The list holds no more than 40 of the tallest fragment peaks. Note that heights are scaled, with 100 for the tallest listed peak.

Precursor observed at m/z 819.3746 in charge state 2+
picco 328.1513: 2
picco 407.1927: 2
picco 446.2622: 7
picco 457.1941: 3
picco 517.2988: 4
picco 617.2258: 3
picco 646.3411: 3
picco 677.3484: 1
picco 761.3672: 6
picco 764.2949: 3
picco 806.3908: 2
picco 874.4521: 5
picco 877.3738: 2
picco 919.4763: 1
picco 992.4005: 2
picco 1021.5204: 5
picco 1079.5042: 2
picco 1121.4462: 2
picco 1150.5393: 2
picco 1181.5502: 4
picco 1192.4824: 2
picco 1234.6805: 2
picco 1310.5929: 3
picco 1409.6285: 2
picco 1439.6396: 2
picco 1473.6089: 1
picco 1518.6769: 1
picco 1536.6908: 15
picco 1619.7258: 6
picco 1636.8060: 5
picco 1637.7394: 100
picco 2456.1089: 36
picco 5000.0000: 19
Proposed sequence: TPEEC(cam)FLDEAPTTK
Estimated confidence: confident, 99%
Other contenders: n/a
Mods: carbamidomethylation on C5 | Elemental formula: C70H108N16O27S | Error: +3.4 ppm | Intensity explained: 69% | Backbone bonds with an ion: 10 of 13 | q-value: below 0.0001 | Stretches of unproven order: P11-K14
Matched peaks: 1637.7394 = precursor, 1536.6908 = y13, 446.2622 = y4, 761.3672 = y7, 1021.5204 = y9, 874.4521 = y8, 1181.5502 = y10, 517.2988 = y5, 457.1941 = b4, 646.3411 = y6, 617.2258 = b5, 764.2949 = b6, 1310.5929 = y11, 1192.4824 = b10, 1439.6396 = y12, 877.3738 = b7, 328.1513 = b3, 1121.4462 = b9, 992.4005 = b8, 1518.6769 = y13-H2O, 1473.6089 = b13-H2O
Likely also present: LLEEAC(cam)IETVDSQK [z=2] - 677.3484 = y6, 806.3908 = y7, 919.4763 = y8, 1079.5042 = y9, 1150.5393 = y10

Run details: Taxon: Adineta vaga. Recorded for this sample: material: whole animal soluble protein extract. Protease used: trypsin. Mass spectrometer: timsTOF Pro.